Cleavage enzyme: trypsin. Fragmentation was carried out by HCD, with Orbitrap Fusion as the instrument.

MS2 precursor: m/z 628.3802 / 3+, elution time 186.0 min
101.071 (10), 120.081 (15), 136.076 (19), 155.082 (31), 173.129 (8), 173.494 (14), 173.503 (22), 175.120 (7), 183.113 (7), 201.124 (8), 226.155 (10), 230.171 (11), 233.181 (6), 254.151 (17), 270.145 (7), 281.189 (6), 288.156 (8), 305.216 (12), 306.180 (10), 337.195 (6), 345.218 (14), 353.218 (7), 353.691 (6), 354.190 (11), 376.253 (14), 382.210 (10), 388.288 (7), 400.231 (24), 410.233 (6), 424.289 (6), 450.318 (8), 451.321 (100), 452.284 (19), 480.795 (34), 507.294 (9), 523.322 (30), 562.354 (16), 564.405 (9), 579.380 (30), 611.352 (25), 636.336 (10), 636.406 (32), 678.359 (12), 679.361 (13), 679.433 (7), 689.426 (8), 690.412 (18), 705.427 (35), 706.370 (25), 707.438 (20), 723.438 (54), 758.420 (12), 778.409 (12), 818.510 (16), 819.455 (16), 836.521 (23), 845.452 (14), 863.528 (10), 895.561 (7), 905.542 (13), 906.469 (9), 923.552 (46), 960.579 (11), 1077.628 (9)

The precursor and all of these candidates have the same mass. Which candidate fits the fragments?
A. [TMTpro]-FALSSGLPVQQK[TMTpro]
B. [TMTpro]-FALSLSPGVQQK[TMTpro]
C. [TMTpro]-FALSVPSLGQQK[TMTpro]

B.

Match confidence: almost certain
Ion assignments:
ion	m/z
Q immonium	101.07
F immonium	120.08
internal PG	155.08
internal LS-CO	173.13
internal LS-H2O	183.11
internal LS	201.12
internal PGV	254.15
internal SLS-H2O	270.15
internal SLS	288.16
tag ion	305.22
internal PGVQ	382.21
a1	424.29
y1	451.32
b1	452.28
y6 2+	480.80
b2	523.32
y2-NH3	562.35
y2	579.38
b3	636.41
y3-H2O	689.43
y3-NH3	690.41
b4-H2O	705.43
y3	707.44
b4	723.44
b5-H2O	818.51
b5	836.52
y5	863.53
a6	895.56
b6-H2O	905.54
b6	923.55
y6	960.58
b8	1077.63
Another precursor seems to contribute: [TMTpro]-AMEAAQLADDLK[TMTpro], 3+, precursor 628.68. Ions: b2 507.29, y2 564.41, b3 636.34, y3 679.43, b5 778.41, b6 906.47